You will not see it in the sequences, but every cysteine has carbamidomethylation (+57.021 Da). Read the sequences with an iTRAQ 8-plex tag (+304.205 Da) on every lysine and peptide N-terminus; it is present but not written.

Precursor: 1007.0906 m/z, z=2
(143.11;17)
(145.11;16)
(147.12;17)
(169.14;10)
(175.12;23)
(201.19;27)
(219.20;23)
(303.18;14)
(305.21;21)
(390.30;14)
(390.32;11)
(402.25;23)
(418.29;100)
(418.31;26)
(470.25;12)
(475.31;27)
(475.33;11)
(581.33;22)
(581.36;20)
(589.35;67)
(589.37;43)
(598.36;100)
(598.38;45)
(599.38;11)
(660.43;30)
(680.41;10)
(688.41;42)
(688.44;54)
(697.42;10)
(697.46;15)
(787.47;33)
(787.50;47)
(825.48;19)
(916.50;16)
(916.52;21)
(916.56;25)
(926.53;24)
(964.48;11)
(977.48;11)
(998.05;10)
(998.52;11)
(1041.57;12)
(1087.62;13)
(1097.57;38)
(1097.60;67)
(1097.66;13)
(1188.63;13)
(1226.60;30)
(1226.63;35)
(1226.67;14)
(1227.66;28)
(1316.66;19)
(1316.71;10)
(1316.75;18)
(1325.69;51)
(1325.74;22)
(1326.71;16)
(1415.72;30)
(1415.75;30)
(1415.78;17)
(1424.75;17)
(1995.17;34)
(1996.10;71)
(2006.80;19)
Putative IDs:
- LGNVVEGNTQVPVVQR, secure
Chemical formula: C80[13C]7H149N26[15N]O27; Backbone bonds with an ion: 13 of 15; Order not shown by the fragments: G7-N8, P12-V13
Fragment assignments:
175.12 y1
303.18 y2
305.21 cleaved tag
390.30 a1
402.25 y3
418.29 b1
475.33 b2
581.33 y5-NH3
589.35 b3
598.36 y5
680.41 y6-NH3
688.44 b4
697.42 y6
787.50 b5
825.48 y7
926.53 y8
998.05 precursor-H2O++
1087.62 b8
1097.60 y10
1226.67 y11
1316.71 b10
1325.74 y12
1415.78 b11

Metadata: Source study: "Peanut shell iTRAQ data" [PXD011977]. Sample species: Arachis hypogaea. Experimental condition: run type: fraction series; material: shell; extract: high-pH reversed-phase peptide fraction; itraq channels: mixed treatment conditions. Proteins were cut into peptides with trypsin. Instrument | TripleTOF 5600.